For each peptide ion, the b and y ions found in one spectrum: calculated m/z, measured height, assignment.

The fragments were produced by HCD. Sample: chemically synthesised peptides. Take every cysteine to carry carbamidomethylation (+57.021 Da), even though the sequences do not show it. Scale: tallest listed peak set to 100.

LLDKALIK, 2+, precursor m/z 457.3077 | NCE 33
687.440 (int. 100) "y6"
147.113 (int. 83) "y1"
541.334 (int. 54) "b5"
800.524 (int. 50) "y7"
654.419 (int. 40) "b6"
400.766 (int. 25) "y7²⁺"
572.413 (int. 21) "y5"
227.175 (int. 18) "b2"
444.318 (int. 18) "y4"
260.197 (int. 16) "y2"
373.281 (int. 13) "y3"
344.224 (int. 6) "y6²⁺"

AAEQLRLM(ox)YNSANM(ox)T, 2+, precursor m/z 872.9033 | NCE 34
267.101 (int. 100) "y2"
669.368 (int. 91) "b6"
929.487 (int. 80) "b8"
381.144 (int. 61) "y3"
143.081 (int. 49) "b2"
782.452 (int. 44) "b7"
1206.594 (int. 42) "b10"
1092.551 (int. 34) "b9"
1293.626 (int. 31) "b11"
1364.663 (int. 31) "b12"
400.183 (int. 28) "b4"
272.124 (int. 24) "b3"
1478.706 (int. 20) "b13"
513.267 (int. 16) "b5"
647.316 (int. 15) "b11²⁺"
465.247 (int. 9) "b8²⁺"
603.800 (int. 9) "b10²⁺"
452.181 (int. 5) "y4"
546.779 (int. 5) "b9²⁺"
813.374 (int. 4) "b14²⁺"
391.730 (int. 3) "b7²⁺"
539.213 (int. 3) "y5"
120.066 (int. 2) "y1"

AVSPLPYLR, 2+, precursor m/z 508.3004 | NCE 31
548.319 (int. 100) "y4"
845.488 (int. 56) "y7"
758.456 (int. 51) "y6"
171.113 (int. 27) "b2"
661.403 (int. 17) "y5"
379.732 (int. 11) "y6²⁺"
258.145 (int. 10) "b3"
423.248 (int. 10) "y7²⁺"
274.663 (int. 8) "y4²⁺"
175.119 (int. 4) "y1"
331.205 (int. 4) "y5²⁺"
451.266 (int. 3) "y3"

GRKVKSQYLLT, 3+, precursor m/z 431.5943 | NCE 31
120.066 (int. 100) "y1"
530.817 (int. 99) "b9²⁺"
474.275 (int. 93) "b8²⁺"
392.743 (int. 21) "b7²⁺"
569.388 (int. 19) "b5"
441.293 (int. 16) "b4"
587.359 (int. 15) "b10²⁺"
233.150 (int. 14) "y2"
784.479 (int. 13) "b7"
285.198 (int. 10) "b5²⁺"
342.225 (int. 9) "b3"
947.542 (int. 7) "b8"
214.130 (int. 6) "b2"
656.420 (int. 4) "b6"
328.714 (int. 3) "b6²⁺"
1060.626 (int. 3) "b9"

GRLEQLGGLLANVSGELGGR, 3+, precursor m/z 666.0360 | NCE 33
675.342 (int. 100) "y7"
924.526 (int. 55) "b9"
811.442 (int. 39) "b8"
888.453 (int. 36) "y9"
588.310 (int. 31) "y6"
959.490 (int. 29) "y10"
774.410 (int. 19) "y8"
1037.610 (int. 13) "b10"
402.246 (int. 12) "y4"
1222.690 (int. 11) "b12"
462.767 (int. 10) "b9²⁺"
661.383 (int. 10) "b13²⁺"
1108.647 (int. 9) "b11"
289.162 (int. 7) "y3"
584.315 (int. 7) "b5"
697.399 (int. 7) "b6"
406.225 (int. 6) "b8²⁺"
519.309 (int. 6) "b10²⁺"
1072.575 (int. 6) "y11"
754.421 (int. 5) "b7"
456.257 (int. 4) "b4"
531.289 (int. 4) "y5"
554.827 (int. 4) "b11²⁺"
175.119 (int. 3) "y1"
232.140 (int. 2) "y2"
377.714 (int. 2) "b7²⁺"
611.849 (int. 2) "b12²⁺"

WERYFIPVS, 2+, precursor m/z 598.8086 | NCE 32
895.446 (int. 100) "b6"
782.362 (int. 42) "b5"
302.171 (int. 34) "y3"
496.753 (int. 12) "b7²⁺"
205.118 (int. 5) "y2"
472.230 (int. 5) "b3"
391.685 (int. 4) "b5²⁺"
106.050 (int. 3) "y1"
448.227 (int. 3) "b6²⁺"
635.294 (int. 3) "b4"
1091.567 (int. 3) "b8"
415.255 (int. 2) "y4"
881.488 (int. 2) "y7"

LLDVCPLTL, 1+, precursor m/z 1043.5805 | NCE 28
443.286 (int. 100) "y4"
603.317 (int. 69) "y5"
601.301 (int. 33) "b5"
912.486 (int. 23) "b8"
342.202 (int. 22) "b3"
698.354 (int. 15) "b6"
811.438 (int. 15) "b7"
441.271 (int. 14) "b4"
233.150 (int. 12) "y2"

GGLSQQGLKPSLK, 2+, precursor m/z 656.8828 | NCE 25
444.282 (int. 100) "y4"
543.319 (int. 57) "y10²⁺"
742.482 (int. 43) "y7"
147.113 (int. 29) "y1"
228.134 (int. 29) "b3"
572.377 (int. 29) "y5"
741.389 (int. 29) "b8"
869.484 (int. 29) "b9"
870.541 (int. 29) "y8"
599.861 (int. 14) "y11²⁺"
998.599 (int. 14) "y9"
1166.653 (int. 14) "b12"

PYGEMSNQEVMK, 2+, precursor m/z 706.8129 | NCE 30
1152.502 (int. 100) "y10"
1315.566 (int. 41) "y11"
261.123 (int. 35) "b2"
966.438 (int. 34) "y8"
835.398 (int. 33) "y7"
278.153 (int. 24) "y2"
447.187 (int. 21) "b4"
318.145 (int. 16) "b3"
147.113 (int. 15) "y1"
1135.472 (int. 12) "b10"
748.366 (int. 10) "y6"
1036.404 (int. 10) "b9"
1095.481 (int. 10) "y9"
377.222 (int. 9) "y3"
506.264 (int. 8) "y4"
578.228 (int. 8) "b5"
658.286 (int. 7) "y11²⁺"
634.323 (int. 6) "y5"
907.361 (int. 6) "b8"
665.260 (int. 4) "b6"
779.303 (int. 2) "b7"
1266.513 (int. 1) "b11"

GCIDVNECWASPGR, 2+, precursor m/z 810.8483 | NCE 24
329.193 (int. 100) "y3"
1076.458 (int. 88) "y9"
416.225 (int. 72) "y4"
1290.553 (int. 55) "y11"
218.059 (int. 50) "b2"
833.372 (int. 34) "y7"
487.262 (int. 30) "y5"
962.415 (int. 26) "y8"
545.239 (int. 24) "b5"
446.170 (int. 22) "b4"
673.342 (int. 21) "y6"
1175.526 (int. 21) "y10"
1292.503 (int. 14) "b11"
331.143 (int. 13) "b3"
1403.637 (int. 13) "y12"
702.322 (int. 10) "y12²⁺"
788.324 (int. 9) "b7"
1205.471 (int. 9) "b10"
659.282 (int. 4) "b6"
1134.434 (int. 4) "b9"
175.119 (int. 3) "y1"
232.140 (int. 3) "y2"
948.355 (int. 3) "b8"
538.733 (int. 1) "y9²⁺"
588.267 (int. 1) "y10²⁺"
782.338 (int. 1) "y13²⁺"